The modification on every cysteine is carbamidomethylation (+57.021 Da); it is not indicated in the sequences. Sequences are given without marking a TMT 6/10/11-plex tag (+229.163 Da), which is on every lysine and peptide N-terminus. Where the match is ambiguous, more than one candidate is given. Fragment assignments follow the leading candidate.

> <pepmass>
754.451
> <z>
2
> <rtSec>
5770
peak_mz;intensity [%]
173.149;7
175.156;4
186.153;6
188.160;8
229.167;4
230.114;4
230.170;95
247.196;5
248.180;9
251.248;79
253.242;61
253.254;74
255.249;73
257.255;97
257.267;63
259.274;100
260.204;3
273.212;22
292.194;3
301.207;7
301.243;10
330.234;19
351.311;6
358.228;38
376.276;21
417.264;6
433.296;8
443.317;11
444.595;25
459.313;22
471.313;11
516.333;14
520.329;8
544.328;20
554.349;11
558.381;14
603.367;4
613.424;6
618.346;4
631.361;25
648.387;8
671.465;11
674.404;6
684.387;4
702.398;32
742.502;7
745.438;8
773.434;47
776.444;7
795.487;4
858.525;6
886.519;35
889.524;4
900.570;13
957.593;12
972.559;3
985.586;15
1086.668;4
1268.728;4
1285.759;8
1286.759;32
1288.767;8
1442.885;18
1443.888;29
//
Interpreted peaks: y1 376.276; b1 358.228; b3 544.328; b4 631.361; b5 702.398; b6 773.434; b7 886.519; b8 985.586; y2-CH4SO 459.313; y3-CH4SO 558.381; y4-CH4SO 671.465; y5-CH4SO 742.502; y7-CH4SO 900.570; y9-CH4SO 1086.668; b5-H2O 684.387; a1 330.234; a2 417.264; a3 516.333; a4 603.367; a5 674.404; a7 858.525; a8 957.593; precursor-H2O^2 745.438; SAA internal 230.114; whole tag 230.170
Likeliest peptide: QSVSAALVM[Oxidation]K - secure
Formula: C60[13C]8H120N14[15N]2O19S; Share of listed intensity explained: 36%; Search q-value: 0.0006; Measured neutral mass: 1506.887 Da; Order taken from the database: S2-V3
Apparently also in the isolation window: AGLM[Oxidation]IQQSGK, charge 2, m/z 753.94; its peaks: y2 433.296; b3 471.313; y3 520.329; b4 618.346; y4 648.387; y5 776.444; y6 889.524

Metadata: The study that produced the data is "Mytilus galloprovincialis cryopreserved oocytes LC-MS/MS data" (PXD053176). Source organism: Mytilus galloprovincialis. Sample conditions: material: oocytes; multiplexed conditions: seawater control, DMSO 1.5 M, ethylene glycol 1.5 M, each cryoprotectant with flash freezing or monitored slow freezing; fraction: 7. Digest: trypsin. The experiment used LTQ Orbitrap Elite as its mass spectrometer.